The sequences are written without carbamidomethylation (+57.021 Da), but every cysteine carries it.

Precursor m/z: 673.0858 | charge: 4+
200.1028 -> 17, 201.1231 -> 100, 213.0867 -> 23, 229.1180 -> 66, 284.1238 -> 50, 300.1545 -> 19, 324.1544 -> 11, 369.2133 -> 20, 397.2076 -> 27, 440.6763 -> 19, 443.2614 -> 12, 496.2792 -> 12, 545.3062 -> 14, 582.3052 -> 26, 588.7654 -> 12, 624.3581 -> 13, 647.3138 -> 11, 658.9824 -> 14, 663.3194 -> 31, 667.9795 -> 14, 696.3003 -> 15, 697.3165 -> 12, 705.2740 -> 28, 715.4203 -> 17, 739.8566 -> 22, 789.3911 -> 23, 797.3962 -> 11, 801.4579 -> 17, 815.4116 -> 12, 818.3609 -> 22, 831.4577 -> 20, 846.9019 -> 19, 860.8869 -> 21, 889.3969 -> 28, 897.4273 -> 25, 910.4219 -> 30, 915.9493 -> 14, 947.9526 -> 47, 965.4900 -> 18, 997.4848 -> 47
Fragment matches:
- 200.1028: internal AQ
- 201.1231: a2
- 213.0867: internal PD
- 229.1180: b2
- 284.1238: internal APD
- 300.1545: b3
- 369.2133: a4
- 397.2076: b4
- 496.2792: internal PDAIV
- 624.3581: y5
- 647.3138: y10^2
- 739.8566: y12^2
- 789.3911: y13^2
- 797.3962: y21^3
- 846.9019: y14^2
- 897.4273: y15^2
- 915.9493: y16-CH4SO^2
- 947.9526: y16^2
- 965.4900: y17-CH4SO^2
- 997.4848: y17^2
Peptide candidates: {"DLAPDAIVTTDVGQHQM[+15.9949]WAAQHLR": "90%"}
Elemental formula: C116H181N35O37S | Calculated monoisotopic mass: 2688.3078 Da | Error: +2.3 ppm | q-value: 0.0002 | Neutral mass: 2688.314 Da | Order taken from the database: D1-L2, D5-I7, G13-Q14, H15-A19, A20-R24

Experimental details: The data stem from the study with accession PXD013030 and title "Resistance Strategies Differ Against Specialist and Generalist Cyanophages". Experimental condition: organism: Synechococcus; treatment: uninfected. Peptides were produced with trypsin as the protease. For these measurements the instrument was Q Exactive and fragmentation was done by HCD.